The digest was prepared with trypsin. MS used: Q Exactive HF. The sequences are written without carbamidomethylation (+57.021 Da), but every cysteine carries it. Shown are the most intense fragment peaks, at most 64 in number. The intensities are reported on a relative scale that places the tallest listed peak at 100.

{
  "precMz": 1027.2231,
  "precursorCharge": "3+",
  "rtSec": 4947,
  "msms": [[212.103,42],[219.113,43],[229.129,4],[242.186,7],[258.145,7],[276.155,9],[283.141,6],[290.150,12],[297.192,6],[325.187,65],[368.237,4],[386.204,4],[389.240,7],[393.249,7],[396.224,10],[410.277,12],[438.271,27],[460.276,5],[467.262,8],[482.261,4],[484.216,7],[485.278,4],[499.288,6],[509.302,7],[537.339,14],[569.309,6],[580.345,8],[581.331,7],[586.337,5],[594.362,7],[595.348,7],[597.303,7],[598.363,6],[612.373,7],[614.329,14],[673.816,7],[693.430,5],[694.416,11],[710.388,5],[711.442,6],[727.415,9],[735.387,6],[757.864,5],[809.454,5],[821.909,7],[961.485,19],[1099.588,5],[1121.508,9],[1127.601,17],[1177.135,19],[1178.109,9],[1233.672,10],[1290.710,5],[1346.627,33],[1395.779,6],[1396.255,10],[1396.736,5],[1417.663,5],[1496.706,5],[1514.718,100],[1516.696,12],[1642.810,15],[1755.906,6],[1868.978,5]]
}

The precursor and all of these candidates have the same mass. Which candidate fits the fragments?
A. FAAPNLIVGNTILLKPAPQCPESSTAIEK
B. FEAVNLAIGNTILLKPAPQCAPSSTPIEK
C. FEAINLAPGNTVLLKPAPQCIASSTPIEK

Answer: A
Match counts for b and y ions: 22 for A, 2 for B and 2 for C.

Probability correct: 0.99
Ions assigned: 212.10 (PN internal), 219.11 (b2), 242.19 (LK internal), 258.15 (y2-18), 276.16 (y2), 283.14 (APN internal), 290.15 (b3), 297.19 (KPA internal), 325.19 (PNL internal), 386.20 (GNTI internal), 389.24 (y3), 396.22 (APNL internal), 410.28 (LKPA internal), 438.27 (PNLI internal), 460.28 (y4), 484.22 (b5-17), 537.34 (PNLIV internal), 586.34 (a6), 594.36 (PNLIVG internal), 597.30 (b6-17), 614.33 (b6), 673.82 (y12^2+), 710.39 (b7-17), 727.42 (b7), 735.39 (y7), 757.86 (y14^2+), 809.45 (b8-17), 821.91 (y15^2+), 961.49 (y9), 1121.51 (y10), 1127.60 (y21^2+), 1177.14 (y22^2+), 1233.67 (y23^2+), 1346.63 (y12), 1417.66 (y13), 1496.71 (y14-18), 1514.72 (y14), 1642.81 (y15), 1755.91 (y16), 1868.98 (y17)